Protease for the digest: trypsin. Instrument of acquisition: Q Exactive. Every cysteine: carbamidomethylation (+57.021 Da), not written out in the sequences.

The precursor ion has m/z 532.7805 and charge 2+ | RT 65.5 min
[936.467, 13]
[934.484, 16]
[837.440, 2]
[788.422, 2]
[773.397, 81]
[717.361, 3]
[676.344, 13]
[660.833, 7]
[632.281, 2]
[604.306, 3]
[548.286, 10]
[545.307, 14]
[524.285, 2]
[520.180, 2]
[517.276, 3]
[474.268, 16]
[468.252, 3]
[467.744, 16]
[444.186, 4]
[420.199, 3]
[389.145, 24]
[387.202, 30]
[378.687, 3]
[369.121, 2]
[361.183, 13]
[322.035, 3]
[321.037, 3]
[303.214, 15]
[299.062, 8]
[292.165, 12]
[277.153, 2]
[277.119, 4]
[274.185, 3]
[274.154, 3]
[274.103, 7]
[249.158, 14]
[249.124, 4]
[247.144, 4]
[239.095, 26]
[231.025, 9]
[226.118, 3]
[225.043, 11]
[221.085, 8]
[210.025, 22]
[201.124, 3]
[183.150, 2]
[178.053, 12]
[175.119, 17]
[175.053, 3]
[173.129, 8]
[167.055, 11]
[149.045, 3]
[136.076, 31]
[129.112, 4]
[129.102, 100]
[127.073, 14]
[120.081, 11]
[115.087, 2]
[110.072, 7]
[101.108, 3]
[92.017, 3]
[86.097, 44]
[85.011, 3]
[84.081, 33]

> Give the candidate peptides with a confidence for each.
{"KYPQMLER": "99%"}

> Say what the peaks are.
y1 175.119
y4 548.286
y5 676.344
y6 773.397
y6^2 387.202
y7 936.467
b2 292.165
b4 517.276
y6-NH3^2 378.687
b2-H2O 274.154
a1 101.108
K-NH3 immonium 84.081
L/I immonium 86.097
R immonium 129.112
Y immonium 136.076

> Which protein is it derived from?
Adenosylhomocysteinase (ahcY, Q9I685), residues 150 to 157.

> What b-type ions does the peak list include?
b2 and b4.